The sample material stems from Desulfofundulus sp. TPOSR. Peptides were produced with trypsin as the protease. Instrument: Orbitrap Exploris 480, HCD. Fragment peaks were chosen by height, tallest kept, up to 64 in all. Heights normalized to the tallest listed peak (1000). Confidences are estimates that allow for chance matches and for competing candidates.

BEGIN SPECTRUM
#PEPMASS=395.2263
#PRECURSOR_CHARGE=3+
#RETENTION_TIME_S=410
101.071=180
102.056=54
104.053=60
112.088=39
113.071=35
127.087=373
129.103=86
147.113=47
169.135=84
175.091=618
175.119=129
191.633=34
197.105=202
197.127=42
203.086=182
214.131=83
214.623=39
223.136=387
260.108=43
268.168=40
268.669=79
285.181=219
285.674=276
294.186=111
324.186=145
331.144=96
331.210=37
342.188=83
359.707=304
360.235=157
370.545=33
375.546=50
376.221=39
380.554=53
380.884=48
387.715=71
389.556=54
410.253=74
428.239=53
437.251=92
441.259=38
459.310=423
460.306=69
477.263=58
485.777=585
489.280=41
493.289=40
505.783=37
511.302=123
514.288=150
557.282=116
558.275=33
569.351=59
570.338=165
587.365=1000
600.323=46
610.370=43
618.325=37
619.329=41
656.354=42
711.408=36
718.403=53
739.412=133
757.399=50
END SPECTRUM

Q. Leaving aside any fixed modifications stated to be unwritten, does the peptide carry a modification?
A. No reportable modification.

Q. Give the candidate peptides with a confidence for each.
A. GRPVTVENRR (90%)

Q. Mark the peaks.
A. 485.777: y8 2+, 223.136: y3 2+, 197.105: b2-NH3, 324.186: y8 3+, 739.412: b7, 175.119: y1, 511.302: b5, 557.282: y4-NH3, 437.251: y7 2+, 214.131: b2, 410.253: b4, 387.715: y6 2+, 477.263: y8-NH3 2+, 102.056: immonium E, 389.556: parent-NH3 3+, 428.239: y3-NH3, 757.399: y6-NH3, 610.370: b6, 656.354: y5-NH3, 493.289: b5-H2O, 112.088: immonium R-NH3, 214.623: y3-NH3 2+, 376.221: y9 3+